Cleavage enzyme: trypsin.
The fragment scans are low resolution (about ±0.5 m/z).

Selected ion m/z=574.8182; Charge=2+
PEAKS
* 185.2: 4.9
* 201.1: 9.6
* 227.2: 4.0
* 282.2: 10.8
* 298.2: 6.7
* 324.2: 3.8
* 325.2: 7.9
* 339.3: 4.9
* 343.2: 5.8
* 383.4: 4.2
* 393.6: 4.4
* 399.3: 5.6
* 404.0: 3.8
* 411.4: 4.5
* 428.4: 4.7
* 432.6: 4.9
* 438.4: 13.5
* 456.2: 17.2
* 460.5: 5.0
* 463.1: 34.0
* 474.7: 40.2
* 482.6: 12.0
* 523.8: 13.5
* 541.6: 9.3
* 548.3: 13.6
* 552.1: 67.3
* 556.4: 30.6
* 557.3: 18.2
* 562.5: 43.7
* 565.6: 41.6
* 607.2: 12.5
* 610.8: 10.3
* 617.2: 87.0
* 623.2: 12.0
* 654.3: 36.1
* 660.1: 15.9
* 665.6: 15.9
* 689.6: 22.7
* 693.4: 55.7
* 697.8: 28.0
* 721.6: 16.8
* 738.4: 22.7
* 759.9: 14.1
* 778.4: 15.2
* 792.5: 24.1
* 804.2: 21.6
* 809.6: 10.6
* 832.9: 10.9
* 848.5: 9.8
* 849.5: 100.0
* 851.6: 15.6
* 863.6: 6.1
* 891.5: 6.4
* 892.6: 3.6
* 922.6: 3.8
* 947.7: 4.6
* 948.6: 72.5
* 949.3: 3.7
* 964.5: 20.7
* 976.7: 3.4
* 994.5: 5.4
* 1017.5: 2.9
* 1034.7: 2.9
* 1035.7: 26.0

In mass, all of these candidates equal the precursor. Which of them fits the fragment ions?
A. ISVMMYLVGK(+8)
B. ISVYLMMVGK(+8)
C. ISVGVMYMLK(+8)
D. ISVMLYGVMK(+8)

Candidate C, ISVGVMYMLK(+8).

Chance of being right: 99%
Labelled peaks:
399.3  y3
562.5  y4
693.4  y5
792.5  y6
849.5  y7
948.6  y8
474.7  y8^2
1035.7  y9
201.1  b2
456.2  b5
994.5  b9
1017.5  y9-H2O
282.2  b3-H2O
339.3  b4-H2O
438.4  b5-H2O
863.6  b8-H2O
976.7  b9-H2O
428.4  a5
565.6  precursor-H2O^2